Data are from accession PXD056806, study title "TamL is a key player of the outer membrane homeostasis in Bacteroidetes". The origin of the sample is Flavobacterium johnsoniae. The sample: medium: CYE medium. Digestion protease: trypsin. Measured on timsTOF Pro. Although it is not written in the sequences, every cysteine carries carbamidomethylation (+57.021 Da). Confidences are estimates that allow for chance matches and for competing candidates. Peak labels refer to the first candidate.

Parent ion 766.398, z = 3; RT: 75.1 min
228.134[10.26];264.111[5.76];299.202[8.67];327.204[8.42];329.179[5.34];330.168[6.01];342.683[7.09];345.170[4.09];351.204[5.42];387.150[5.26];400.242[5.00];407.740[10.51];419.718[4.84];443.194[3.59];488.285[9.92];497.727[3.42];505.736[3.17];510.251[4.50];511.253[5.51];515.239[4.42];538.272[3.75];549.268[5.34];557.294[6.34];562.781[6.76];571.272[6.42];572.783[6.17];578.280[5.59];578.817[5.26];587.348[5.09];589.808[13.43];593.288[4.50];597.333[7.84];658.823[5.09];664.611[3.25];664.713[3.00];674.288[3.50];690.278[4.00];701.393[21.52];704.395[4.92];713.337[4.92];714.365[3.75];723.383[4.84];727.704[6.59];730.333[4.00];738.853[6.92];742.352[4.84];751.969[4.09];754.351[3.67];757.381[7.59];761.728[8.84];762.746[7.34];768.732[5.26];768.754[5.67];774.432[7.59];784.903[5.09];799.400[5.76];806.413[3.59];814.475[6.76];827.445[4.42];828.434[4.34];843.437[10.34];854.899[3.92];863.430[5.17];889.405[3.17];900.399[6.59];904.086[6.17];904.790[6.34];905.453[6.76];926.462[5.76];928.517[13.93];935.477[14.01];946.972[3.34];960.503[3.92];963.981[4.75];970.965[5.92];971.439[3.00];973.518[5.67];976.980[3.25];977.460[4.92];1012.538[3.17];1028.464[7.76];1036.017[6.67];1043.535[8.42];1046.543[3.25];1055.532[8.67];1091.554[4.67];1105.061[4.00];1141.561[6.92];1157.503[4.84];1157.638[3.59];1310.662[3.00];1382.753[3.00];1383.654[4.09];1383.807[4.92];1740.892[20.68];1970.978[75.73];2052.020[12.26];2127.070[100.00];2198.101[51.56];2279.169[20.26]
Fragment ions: no ion series assigned
Interpretation: unknown